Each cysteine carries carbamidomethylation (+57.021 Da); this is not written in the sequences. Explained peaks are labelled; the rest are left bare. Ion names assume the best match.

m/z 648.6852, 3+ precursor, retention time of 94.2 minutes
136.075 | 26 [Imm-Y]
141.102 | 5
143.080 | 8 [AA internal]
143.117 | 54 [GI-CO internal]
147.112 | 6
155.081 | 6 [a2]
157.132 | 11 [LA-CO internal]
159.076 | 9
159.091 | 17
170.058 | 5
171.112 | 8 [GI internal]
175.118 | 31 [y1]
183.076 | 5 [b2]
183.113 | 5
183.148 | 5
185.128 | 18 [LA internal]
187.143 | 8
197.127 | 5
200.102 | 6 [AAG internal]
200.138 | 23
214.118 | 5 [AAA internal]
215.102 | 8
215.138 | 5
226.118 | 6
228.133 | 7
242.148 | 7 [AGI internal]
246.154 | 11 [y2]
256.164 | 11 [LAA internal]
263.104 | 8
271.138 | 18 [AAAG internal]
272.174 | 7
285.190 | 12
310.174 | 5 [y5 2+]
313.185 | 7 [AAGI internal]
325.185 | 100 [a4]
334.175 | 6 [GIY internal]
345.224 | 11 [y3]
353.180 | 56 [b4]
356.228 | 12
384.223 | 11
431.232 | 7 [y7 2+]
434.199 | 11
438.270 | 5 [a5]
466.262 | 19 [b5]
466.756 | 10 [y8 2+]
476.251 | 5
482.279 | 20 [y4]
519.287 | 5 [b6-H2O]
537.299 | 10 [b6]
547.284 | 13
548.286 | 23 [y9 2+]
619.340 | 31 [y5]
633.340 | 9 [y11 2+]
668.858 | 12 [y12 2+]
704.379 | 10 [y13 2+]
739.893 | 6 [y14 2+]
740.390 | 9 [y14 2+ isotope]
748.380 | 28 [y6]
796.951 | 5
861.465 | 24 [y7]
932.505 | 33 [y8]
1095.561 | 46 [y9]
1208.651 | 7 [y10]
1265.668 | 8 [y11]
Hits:
#1 [Gln->pyro-Glu]-QAGILAAAGIYALEHHVAR [0.99]
Elemental formula: C88H138N26O24
Calculated monoisotopic mass: 1943.0377 Da
Mass error: -2.0 ppm
Source protein: L-allo-threonine aldolase (ltaA, A0A0K2GAZ3)
Taxon: Nitrospira moscoviensis
Neutral mass: 1943.034 Da

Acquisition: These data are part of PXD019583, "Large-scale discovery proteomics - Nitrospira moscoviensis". Species: Nitrospira moscoviensis. Recorded for this sample: run type: fraction series; strain: M-1; genome: NZ_CP011801.1; material: cells; medium: NOB mineral salts medium with nitrite; setting: membrane bioreactor, steady state; extract: soluble protein fraction, high pH reversed-phase fractionated; fraction: high pH fraction 6. Protease: trypsin. Which instrument? Q Exactive.